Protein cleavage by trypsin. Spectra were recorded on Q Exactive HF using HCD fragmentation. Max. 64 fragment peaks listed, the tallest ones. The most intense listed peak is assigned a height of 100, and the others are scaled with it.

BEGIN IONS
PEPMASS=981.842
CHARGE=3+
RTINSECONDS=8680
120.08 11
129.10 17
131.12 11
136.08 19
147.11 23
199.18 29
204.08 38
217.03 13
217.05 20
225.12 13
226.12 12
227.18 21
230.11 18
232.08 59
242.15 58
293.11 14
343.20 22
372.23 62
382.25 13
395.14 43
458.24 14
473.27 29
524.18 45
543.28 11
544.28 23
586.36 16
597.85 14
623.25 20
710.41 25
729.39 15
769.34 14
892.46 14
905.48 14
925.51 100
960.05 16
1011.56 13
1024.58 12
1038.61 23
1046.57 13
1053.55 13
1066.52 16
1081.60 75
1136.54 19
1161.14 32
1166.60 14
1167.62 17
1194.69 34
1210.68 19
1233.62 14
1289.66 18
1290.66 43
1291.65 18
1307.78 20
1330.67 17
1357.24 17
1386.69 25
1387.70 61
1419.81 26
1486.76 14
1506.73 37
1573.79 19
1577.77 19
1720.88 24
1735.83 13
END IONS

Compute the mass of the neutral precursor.
2942.504 Da [(m/z − 1.00728) × 3].

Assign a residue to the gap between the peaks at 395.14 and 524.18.
The residue matching the gap of 129.04 is glutamate (E), residue mass 129.04.

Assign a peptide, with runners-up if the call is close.
C[Carbamidomethyl]AYEVTQANGKWEVLIGSTHILTPQK, probability 0.99

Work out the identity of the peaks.
1081.60 = y10, 372.23 = y3, 232.08 = b2, 524.18 = b4, 395.14 = b3, 204.08 = a2, 1194.69 = y11, 1161.14 = y21(2+), 199.18 = internal LI-CO, 473.27 = y4, 147.11 = y1, 227.18 = internal LI, 623.25 = b5, 1307.78 = y12, 1210.68 = y22(2+), 136.08 = imm. Y, 230.11 = internal TQ, 129.10 = y1-H2O, 586.36 = y5, 769.34 = b13(2+), 597.85 = y11(2+), 293.11 = internal YE, 1046.57 = y19(2+), 1024.58 = y9, 226.12 = internal PQ

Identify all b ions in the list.
b2, b3, b4, b5 and b13.

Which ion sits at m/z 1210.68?
m/z 1210.68, ion y22(2+), the last 22 residues (VTQANGKWEVLIGSTHILTPQK), charge 2+.